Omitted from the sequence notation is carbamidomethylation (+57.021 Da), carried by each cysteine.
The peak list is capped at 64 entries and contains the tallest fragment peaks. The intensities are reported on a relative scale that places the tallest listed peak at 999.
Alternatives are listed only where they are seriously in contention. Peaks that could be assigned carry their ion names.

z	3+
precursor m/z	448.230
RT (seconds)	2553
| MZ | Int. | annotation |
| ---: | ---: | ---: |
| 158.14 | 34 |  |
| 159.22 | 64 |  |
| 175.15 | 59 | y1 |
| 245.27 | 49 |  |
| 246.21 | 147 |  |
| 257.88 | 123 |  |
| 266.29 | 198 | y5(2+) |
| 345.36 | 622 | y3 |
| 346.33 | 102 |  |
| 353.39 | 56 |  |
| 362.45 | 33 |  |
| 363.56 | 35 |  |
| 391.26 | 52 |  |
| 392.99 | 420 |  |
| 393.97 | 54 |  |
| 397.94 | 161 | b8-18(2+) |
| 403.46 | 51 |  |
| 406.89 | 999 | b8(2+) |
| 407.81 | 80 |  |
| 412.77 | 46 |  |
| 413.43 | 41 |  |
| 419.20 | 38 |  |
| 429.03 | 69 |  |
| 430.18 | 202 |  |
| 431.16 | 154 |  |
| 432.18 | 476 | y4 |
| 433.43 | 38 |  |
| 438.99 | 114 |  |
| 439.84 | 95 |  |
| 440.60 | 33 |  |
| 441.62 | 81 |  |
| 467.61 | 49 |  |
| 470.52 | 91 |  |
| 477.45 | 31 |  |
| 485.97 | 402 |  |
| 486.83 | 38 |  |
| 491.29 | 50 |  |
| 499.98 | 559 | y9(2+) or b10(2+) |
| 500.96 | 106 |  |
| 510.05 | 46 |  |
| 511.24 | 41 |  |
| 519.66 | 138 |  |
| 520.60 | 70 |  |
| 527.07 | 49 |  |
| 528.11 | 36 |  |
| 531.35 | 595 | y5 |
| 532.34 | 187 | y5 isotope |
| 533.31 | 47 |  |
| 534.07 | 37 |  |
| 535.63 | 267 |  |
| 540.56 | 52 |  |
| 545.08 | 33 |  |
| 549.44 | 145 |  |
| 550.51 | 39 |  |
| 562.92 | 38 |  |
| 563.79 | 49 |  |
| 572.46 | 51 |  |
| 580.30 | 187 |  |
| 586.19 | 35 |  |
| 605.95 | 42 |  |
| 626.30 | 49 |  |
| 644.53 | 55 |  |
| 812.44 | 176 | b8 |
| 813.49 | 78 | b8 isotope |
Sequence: GLSSQDHSVSGLR
How sure: 0.95
Modifications: none; Molecular formula: C54H91N19O21; Theoretical neutral mass: 1341.6637 Da; Share of listed intensity explained: 48%; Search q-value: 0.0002; Protein match: DNA-dependent metalloprotease SPRTN (Sprtn, G3X912); Protein positions: 284-296; Species: Mus musculus; Neutral mass: 1341.668 Da

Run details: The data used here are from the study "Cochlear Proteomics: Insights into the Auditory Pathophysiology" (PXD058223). The sample comes from Mus musculus. Experimental condition: strain: BALB/c; material: cochlea. The proteins were cleaved with trypsin. Fragmentation by CID; spectra measured on LTQ Orbitrap Velos. Fragments were measured at unit resolution, so match them within 0.5 m/z.